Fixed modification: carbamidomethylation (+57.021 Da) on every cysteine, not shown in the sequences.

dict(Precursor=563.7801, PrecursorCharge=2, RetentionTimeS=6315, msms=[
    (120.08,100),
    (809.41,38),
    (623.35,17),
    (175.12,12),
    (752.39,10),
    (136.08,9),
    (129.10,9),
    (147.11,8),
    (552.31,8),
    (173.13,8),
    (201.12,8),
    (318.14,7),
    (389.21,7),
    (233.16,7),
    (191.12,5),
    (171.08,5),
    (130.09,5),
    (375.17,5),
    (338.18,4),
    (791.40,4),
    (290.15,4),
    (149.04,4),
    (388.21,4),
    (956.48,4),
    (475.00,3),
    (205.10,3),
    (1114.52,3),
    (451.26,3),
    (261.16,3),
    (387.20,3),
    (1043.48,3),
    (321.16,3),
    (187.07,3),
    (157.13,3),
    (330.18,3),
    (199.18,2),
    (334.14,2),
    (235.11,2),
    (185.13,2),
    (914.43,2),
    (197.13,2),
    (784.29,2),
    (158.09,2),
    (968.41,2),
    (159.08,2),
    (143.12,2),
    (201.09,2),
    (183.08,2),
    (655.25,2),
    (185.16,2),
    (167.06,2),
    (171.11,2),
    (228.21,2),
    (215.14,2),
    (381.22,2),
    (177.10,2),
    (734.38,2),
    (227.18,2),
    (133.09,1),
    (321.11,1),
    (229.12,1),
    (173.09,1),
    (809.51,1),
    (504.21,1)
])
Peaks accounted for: 120.08 -> imm(F); 136.08 -> imm(Y); 158.09 -> y1-NH3; 159.08 -> int. GE-CO; 171.08 -> b2; 173.09 -> int. AT; 175.12 -> y1; 177.10 -> int. FG-CO; 183.08 -> int. EA-H2O; 187.07 -> int. GE; 197.13 -> int. TL-H2O; 201.09 -> int. EA; 205.10 -> int. FG; 215.14 -> int. TL; 290.15 -> a3; 318.14 -> b3; 321.16 -> y2-NH3; 334.14 -> int. FGE; 338.18 -> y2; 375.17 -> b4; 451.26 -> y3; 504.21 -> b5; 552.31 -> y4; 623.35 -> y5; 734.38 -> y6-H2O; 752.39 -> y6; 791.40 -> y7-H2O; 809.41 -> y7; 956.48 -> y8
First choice: [+42.0106]-GAFGEATLYR (very likely)
Mods: acetylation on the N-terminus
Chemical formula: C51H75N13O16
Theoretical neutral mass: 1125.5455 Da
Precursor mass error: +0.2 ppm
Backbone bonds with an ion: 8 of 9
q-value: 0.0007
Protein match: Serine/threonine-protein kinase Nek9 (NEK9, Q8TD19)
Position in protein: 61-70

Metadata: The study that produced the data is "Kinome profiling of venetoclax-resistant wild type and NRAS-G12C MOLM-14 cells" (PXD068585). Sample species: Homo sapiens. The study asks how acute myeloid leukemia cells become resistant to venetoclax and gilteritinib, with RAS pathway stimulation as the suspected cause. Kinome profiling by multiplexed kinase inhibitor bead enrichment compared MOLM-14 cells with wild type or G12C-mutant NRAS, either treatment-naive or venetoclax resistant. The sample: strain: MOLM-14; material: cells; genotype: NRAS G12C; extract: multiplexed kinase inhibitor bead enrichment. Proteins were digested with trypsin. How were the spectra acquired? On Q Exactive HF, using HCD.